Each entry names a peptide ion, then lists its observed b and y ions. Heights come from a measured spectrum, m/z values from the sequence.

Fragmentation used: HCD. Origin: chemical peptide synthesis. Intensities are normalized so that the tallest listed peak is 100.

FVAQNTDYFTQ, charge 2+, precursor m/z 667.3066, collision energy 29
147.08 100 y1+
247.14 25 b2+
248.12 93 y2+
318.18 7 b3+
395.19 7 y3+
446.24 5 b4+
558.26 1 y4+
560.28 4 b5+
661.33 3 b6+
774.33 1 y6+
776.36 13 b7+
939.42 9 b8+
1086.49 4 b9+

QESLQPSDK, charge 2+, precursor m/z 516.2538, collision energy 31
147.11 18 y1+
258.11 8 b2+
262.14 9 y2+
345.14 2 b3+
349.17 6 y3+
446.22 100 y4+
458.22 2 b4+
574.28 12 y5+
687.37 4 y6+
774.40 25 y7+
903.44 4 y8+

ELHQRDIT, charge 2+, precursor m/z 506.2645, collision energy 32
120.07 12 y1+
233.15 5 y2+
243.13 4 b2+
380.19 13 b3+
385.20 100 y6++
390.19 33 b6++
441.74 10 y7++
446.74 14 b7++
504.28 21 y4+
508.25 3 b4+
632.34 73 y5+
769.40 42 y6+
779.38 16 b6+

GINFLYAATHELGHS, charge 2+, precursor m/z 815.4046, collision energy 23
171.11 6 b2+
243.11 14 y2+
285.16 36 b3+
300.13 27 y3+
413.21 11 y4+
432.22 49 b4+
542.26 9 y5+
543.25 5 y10++
545.31 38 b5+
599.80 8 y11++
609.30 2 b11++
673.33 24 y12++
679.32 18 y6+
708.37 19 b6+
730.35 64 y13++
762.88 88 b14++
779.41 15 b7+
780.36 29 y7+
786.89 19 y14++
850.45 8 b8+
851.40 43 y8+
922.44 67 y9+
951.49 5 b9+
1085.50 100 y10+
1088.55 3 b10+
1198.59 30 y11+
1217.59 9 b11+
1330.68 17 b12+
1345.65 6 y12+
1387.70 13 b13+
1459.70 3 y13+

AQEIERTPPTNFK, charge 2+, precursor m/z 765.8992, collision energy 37
147.11 66 y1+
200.10 100 b2+
294.18 84 y2+
329.15 70 b3+
408.22 34 y3+
414.71 5 b7++
442.23 5 b4+
463.24 4 b8++
509.27 4 y4+
511.77 5 b9++
601.83 6 y10++
606.32 24 y5+
619.31 4 b11++
666.35 6 y11++
703.38 76 y6+
727.37 53 b6+
730.38 6 y12++
804.43 4 y7+
828.42 58 b7+
925.47 6 b8+
960.53 20 y8+
1089.57 26 y9+
1123.57 32 b10+
1202.65 21 y10+
1237.62 82 b11+
1331.70 39 y11+
1384.69 5 b12+

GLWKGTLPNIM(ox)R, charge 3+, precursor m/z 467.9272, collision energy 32
171.11 13 b2+
175.12 19 y1+
218.12 2 y3++
322.15 21 y2+
323.67 100 y5++
357.19 8 b3+
427.25 1 b8++
435.24 35 y3+
485.29 74 b4+
523.29 9 y9++
542.31 8 b5+
549.28 67 y4+
616.33 5 y10++
643.36 53 b6+
646.33 85 y5+
756.44 33 b7+
759.42 2 y6+
853.49 14 b8+
917.49 12 y8+
967.54 2 b9+

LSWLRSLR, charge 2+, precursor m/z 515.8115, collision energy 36
175.12 100 y1+
201.12 22 b2+
288.20 10 y2+
322.71 11 y5++
375.24 29 y3+
387.20 9 b3+
415.75 24 y6++
459.27 37 y7++
531.34 3 y4+
644.42 4 y5+
656.39 17 b5+
743.42 20 b6+
830.50 3 y6+
856.50 23 b7+
917.53 8 y7+

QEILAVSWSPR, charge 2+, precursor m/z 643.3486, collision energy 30
175.12 3 y1+
258.11 42 b2+
272.17 12 y2+
359.20 14 y3+
366.20 1 y6++
371.19 29 b3+
484.28 4 b4+
545.28 17 y4+
555.31 4 b5+
632.32 88 y5+
731.38 71 y6+
802.42 100 y7+
915.50 79 y8+
1028.59 50 y9+
1157.63 5 y10+

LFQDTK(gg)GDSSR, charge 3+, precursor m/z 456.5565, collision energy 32
175.12 5 y1+
261.16 11 b2+
262.15 5 y2+
349.18 34 y3+
382.19 9 y6++
389.22 2 b3+
432.71 8 y7++
464.21 14 y4+
490.23 3 y8++
504.25 2 b4+
521.23 100 y5+
553.76 1 b9++
554.25 3 y9++
605.29 1 b5+
627.79 7 y10++
763.37 8 y6+
864.42 9 y7+
979.44 17 y8+

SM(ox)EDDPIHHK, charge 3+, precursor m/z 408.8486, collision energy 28
147.11 20 y1+
211.12 4 y3++
235.07 24 b2+
284.17 24 y2+
316.19 100 y5++
364.12 4 b3+
373.70 13 y6++
421.23 44 y3+
431.21 10 y7++
479.14 5 b4+
495.74 23 y8++
534.31 11 y4+
569.25 11 y9++
594.17 18 b5+
631.37 22 y5+
691.22 2 b6+
746.39 4 y6+
861.42 4 y7+

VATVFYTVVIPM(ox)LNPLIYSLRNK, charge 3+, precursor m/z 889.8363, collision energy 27
147.11 1 y1+
171.11 8 b2+
261.16 5 y2+
272.16 18 b3+
371.23 7 b4+
447.26 3 y7++
518.30 6 b5+
552.33 6 y9++
609.35 3 y10++
617.37 7 y5+
681.36 4 b6+
780.44 23 y6+
787.94 100 y13++
844.48 30 y14++
881.48 6 b8+
893.52 6 y7+
894.02 23 y15++
943.55 13 y16++
994.07 27 y17++
1075.61 27 y18++
1103.66 24 y9+
1149.14 18 y19++
1198.67 7 y20++
1217.70 12 y10+
1249.20 5 y21++
1330.78 4 y11+
1574.87 42 y13+
1687.96 6 y14+

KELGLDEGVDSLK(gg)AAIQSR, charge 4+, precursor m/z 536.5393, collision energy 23
252.15 5 y4++
262.15 12 y2+
287.67 5 y5++
323.19 6 y6++
328.68 5 b6++
371.23 7 b3+
390.21 50 y3+
393.21 6 b7++
401.55 4 y10+++
421.72 10 b8++
428.25 6 b4+
444.26 21 y7++
471.25 8 b9++
500.26 6 b13+++
500.80 14 y8++
503.29 47 y4+
523.94 5 b14+++
528.76 7 b10++
541.33 18 b5+
544.31 17 y9++
574.33 24 y5+
601.83 100 y10++
628.82 4 b12++
629.34 9 y17+++
645.37 28 y6+
651.36 10 y11++
656.36 25 b6+
679.87 41 y12++
744.39 6 y13++
749.89 16 b13++
785.40 36 b7+
820.93 40 b15++
842.43 45 b8+
887.51 5 y7+
941.49 14 b9+
1056.52 4 b10+

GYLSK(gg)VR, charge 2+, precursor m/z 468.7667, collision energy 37
175.12 31 y1+
221.09 21 b2+
274.19 11 y2+
516.33 12 y3+
603.36 100 y4+
716.44 74 y5+

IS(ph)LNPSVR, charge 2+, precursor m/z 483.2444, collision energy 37
175.12 31 y1+
229.64 10 y4++
274.19 4 y2+
281.09 4 b2+
286.66 1 y5++
361.22 7 y3+
458.27 100 y4+
572.32 39 y5+
685.40 20 y6+
852.40 2 y7+